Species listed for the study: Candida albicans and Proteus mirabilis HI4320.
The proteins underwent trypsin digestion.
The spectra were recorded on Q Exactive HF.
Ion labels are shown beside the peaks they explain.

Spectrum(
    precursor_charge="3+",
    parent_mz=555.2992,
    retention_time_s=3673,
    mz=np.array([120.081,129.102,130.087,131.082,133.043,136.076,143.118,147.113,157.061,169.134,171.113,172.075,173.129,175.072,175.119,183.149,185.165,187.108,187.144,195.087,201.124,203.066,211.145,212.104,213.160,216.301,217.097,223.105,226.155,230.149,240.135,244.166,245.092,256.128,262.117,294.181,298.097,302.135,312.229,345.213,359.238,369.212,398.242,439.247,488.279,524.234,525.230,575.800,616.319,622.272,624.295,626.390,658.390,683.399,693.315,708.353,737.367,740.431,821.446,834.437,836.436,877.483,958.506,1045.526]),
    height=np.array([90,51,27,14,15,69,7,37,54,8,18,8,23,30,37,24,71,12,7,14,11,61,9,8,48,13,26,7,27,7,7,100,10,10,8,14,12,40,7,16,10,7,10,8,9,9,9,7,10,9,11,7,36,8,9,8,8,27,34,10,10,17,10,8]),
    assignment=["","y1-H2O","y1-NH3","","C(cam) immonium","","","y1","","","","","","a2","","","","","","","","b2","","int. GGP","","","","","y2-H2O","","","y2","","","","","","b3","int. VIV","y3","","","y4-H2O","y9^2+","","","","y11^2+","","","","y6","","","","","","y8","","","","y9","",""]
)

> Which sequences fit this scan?
SDVIVLC(+57.02)HGGPIATPK, probability 99%
Further peaks fit a co-eluting peptide: FNPTC(+57.02)SHYGIEALR [z=3] - y1 175.119, b2 262.117, y3 359.238, y4 488.279, y6 658.390, y7 821.446, y8 958.506